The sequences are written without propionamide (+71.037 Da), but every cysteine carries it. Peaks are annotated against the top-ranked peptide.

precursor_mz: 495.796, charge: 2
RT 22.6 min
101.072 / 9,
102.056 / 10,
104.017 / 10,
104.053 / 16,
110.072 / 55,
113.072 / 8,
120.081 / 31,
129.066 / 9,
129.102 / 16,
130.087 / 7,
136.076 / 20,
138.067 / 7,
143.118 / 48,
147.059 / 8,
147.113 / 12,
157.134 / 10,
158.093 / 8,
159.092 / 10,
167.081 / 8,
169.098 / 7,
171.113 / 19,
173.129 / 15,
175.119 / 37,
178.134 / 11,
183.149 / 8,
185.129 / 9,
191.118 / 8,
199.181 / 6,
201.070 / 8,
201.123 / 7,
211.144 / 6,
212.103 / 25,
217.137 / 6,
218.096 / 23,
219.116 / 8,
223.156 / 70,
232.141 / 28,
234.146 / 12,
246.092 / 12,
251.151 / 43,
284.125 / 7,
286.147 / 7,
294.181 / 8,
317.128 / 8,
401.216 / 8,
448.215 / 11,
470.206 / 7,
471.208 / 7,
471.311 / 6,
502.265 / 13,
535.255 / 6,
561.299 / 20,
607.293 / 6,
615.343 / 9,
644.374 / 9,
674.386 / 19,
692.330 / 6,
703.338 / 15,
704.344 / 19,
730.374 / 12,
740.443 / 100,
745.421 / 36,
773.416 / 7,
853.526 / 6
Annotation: 175.119 is y1, 740.443 is y7, 853.526 is y8, 251.151 is b2, 158.093 is y1-NH3, 223.156 is a2, 101.072 is imm(Q), 110.072 is imm(H)
Top candidate: HLPIGGQLR 90%
Mods: none | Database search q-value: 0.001 | Residues whose order the peaks leave open: P3-L8

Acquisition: Protease for the digest: trypsin. Spectrometer: Q Exactive.